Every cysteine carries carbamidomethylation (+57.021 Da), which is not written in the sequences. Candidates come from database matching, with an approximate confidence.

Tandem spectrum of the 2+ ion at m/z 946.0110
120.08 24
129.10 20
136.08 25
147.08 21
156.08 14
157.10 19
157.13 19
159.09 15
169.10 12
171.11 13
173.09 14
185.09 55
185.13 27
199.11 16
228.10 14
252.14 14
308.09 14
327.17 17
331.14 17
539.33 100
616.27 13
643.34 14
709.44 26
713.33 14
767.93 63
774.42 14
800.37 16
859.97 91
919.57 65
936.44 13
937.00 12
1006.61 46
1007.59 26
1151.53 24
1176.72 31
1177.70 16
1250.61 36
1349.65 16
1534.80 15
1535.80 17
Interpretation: ATPSPTCGLSPIGLPLRPG (90%)
Elemental formula: C83H139N23O25S
Precursor error: +2.2 ppm
Bond coverage: 8 of 18
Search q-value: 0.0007
Peak annotations: int. PS-CO at 157.10, int. GL at 171.11, b2 at 173.09, int. PS at 185.09, int. TP at 199.11, b3-H2O at 252.14, int. CGL at 331.14, y5 at 539.33, int. PTCGLS at 616.27, y7 at 709.44, y15++ at 767.93, b17++ at 859.97, y9 at 919.57, precursor-H2O++ at 937.00, y10 at 1006.61, y12 at 1176.72

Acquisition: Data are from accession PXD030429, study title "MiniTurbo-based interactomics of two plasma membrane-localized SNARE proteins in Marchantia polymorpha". Source organism: Marchantia polymorpha. Digest: trypsin. Recorded with HCD fragmentation (instrument: Q Exactive).